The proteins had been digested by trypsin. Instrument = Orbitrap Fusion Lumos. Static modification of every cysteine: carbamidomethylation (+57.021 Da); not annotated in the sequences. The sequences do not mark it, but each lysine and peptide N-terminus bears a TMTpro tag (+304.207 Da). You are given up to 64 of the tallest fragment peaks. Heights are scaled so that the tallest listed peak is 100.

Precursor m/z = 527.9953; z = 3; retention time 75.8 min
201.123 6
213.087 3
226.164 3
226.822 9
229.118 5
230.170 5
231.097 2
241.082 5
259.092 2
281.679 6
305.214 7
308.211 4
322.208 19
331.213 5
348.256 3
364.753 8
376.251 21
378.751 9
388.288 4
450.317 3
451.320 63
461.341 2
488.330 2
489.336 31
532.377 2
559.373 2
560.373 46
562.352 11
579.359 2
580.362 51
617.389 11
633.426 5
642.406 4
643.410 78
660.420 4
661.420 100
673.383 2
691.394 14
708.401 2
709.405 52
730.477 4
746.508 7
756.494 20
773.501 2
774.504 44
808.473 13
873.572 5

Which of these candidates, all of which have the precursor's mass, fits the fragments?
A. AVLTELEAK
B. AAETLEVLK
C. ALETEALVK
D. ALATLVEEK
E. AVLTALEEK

Answer: D
The number of matched b and y ions is 3 for A, 3 for B, 4 for C, 11 for D and 6 for E.

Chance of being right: 99%
Fragment matches: 451.320 (y1); 226.164 (y1++); 580.362 (y2); 709.405 (y3); 808.473 (y4); 376.251 (b1); 489.336 (b2); 560.373 (b3); 661.420 (b4); 774.504 (b5); 873.572 (b6); 562.352 (y2-H2O); 281.679 (y2-H2O++); 691.394 (y3-H2O); 643.410 (b4-H2O); 756.494 (b5-H2O); 348.256 (a1); 461.341 (a2); 532.377 (a3); 633.426 (a4); 746.508 (a5); 201.123 (internal VE-CO); 229.118 (internal VE); 231.097 (internal EE-CO); 241.082 (internal EE-H2O); 259.092 (internal EE); 305.214 (tag ion)